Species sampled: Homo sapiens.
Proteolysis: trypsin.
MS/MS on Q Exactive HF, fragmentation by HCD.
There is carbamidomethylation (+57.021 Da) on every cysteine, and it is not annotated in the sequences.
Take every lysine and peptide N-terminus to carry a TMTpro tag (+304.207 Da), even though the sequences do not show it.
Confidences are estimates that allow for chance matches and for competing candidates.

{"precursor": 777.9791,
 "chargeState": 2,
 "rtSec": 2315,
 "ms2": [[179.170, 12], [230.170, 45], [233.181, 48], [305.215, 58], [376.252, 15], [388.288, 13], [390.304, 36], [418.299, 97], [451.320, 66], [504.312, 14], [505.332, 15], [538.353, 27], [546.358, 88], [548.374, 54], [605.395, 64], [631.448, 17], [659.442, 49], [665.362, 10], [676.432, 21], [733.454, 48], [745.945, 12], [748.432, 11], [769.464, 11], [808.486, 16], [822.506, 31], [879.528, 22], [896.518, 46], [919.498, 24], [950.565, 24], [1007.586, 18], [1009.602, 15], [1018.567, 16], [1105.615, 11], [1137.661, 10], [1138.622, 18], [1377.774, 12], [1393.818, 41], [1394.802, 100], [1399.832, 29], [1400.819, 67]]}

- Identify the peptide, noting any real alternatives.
  1. LQIYGAGPK: 0.99

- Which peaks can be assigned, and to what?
  b1 418.299
b2 546.358
y1 451.320
y3 605.395
intact tag 305.215
y2 548.374
b3 659.442
y5 733.454
y6 896.518
a1 390.304
b4 822.506
b6 950.565
b5 879.528
y4 676.432
b7 1007.586
a3 631.448
y7 1009.602
parent-NH3++ 769.464
y8 1137.661

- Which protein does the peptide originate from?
  Lysine-specific demethylase 5C (KDM5C, P41229), residues 236 to 244.